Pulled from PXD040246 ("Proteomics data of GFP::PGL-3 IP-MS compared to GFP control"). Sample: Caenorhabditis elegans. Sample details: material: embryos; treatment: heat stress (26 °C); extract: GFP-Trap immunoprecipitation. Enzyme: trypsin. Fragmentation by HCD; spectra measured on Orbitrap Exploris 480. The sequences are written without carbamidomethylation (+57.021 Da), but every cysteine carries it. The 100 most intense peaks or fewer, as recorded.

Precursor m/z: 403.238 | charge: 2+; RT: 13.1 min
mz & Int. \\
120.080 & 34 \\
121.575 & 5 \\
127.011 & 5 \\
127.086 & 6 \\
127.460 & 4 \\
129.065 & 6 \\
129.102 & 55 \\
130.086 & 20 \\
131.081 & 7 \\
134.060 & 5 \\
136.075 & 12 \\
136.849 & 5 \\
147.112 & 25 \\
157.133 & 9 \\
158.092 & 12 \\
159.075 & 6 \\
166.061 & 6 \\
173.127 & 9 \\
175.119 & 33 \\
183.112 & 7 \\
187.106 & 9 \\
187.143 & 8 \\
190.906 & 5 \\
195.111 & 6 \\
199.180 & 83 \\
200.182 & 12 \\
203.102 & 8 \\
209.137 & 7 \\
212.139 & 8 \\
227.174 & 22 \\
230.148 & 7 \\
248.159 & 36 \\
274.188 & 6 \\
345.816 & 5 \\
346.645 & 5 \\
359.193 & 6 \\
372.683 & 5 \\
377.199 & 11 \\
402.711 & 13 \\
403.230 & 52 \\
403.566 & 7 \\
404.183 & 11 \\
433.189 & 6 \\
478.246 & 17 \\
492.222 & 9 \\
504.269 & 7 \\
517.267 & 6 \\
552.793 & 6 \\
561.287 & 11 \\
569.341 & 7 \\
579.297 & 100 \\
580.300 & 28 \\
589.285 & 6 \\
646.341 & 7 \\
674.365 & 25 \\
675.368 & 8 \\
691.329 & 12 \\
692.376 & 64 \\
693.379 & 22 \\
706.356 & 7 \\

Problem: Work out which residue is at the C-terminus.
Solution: K = lysine.

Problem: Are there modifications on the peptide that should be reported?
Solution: No, nothing to report.

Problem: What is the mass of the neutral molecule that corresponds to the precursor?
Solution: Take the m/z, subtract 1.00728, multiply what remains by 2, and you get 804.461 Da.

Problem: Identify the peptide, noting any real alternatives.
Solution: ILTTETK, very strong, 99%

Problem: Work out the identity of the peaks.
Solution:
579.297 y5+
199.180 a2+
692.376 y6+
129.102 y1-H2O+
248.159 y2+
580.300 y5+ iso1
147.112 y1+
674.365 y6-H2O+
227.174 b2+
693.379 y6+ iso1
130.086 y1-NH3+
478.246 y4+
200.182 a2+ iso1
377.199 y3+
561.287 y5-H2O+
203.102 internal TT
675.368 y6-H2O+ iso1
230.148 y2-H2O+
359.193 y3-H2O+
433.189 internal TTET